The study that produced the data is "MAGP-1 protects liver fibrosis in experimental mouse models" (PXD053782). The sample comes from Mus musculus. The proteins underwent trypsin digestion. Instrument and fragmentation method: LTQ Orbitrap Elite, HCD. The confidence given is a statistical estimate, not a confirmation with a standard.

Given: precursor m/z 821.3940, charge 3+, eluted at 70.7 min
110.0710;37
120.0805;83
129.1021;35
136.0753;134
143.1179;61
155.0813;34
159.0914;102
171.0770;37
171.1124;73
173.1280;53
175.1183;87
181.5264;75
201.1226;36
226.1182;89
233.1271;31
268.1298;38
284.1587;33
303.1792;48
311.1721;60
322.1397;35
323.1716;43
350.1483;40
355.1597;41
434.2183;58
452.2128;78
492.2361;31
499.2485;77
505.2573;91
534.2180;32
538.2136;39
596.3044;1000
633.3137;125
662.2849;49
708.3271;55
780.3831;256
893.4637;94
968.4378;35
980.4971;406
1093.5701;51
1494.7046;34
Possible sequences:
#1 AVTGYTDPYTGDQISLFQAMQR - very strong, 99%
Chemical formula: C108H164N28O36S | Share of listed intensity explained: 50% | Cleavages seen: 13 of 21 | From protein: Epiplakin (Eppk1, Q8R0W0) | Species: Mus musculus | Stretches of unproven order: A1-V2, T3-Y5, T6-D7, P8-Y9, T10-Q13
Marked peaks:
* 980.4971 = y8
* 780.3831 = y6
* 136.0753 = Imm-Y
* 633.3137 = y5
* 893.4637 = y7
* 505.2573 = y4
* 175.1183 = y1
* 120.0805 = Imm-F
* 171.1124 = b2
* 143.1179 = a2
* 311.1721 = b4-H2O
* 434.2183 = y3
* 708.3271 = b7
* 173.1280 = internal-VT-CO
* 1093.5701 = y9
* 303.1792 = y2
* 201.1226 = internal-VT
* 322.1397 = internal-TGY
* 968.4378 = b9
* 534.2180 = internal-PYTGD
* 492.2361 = b5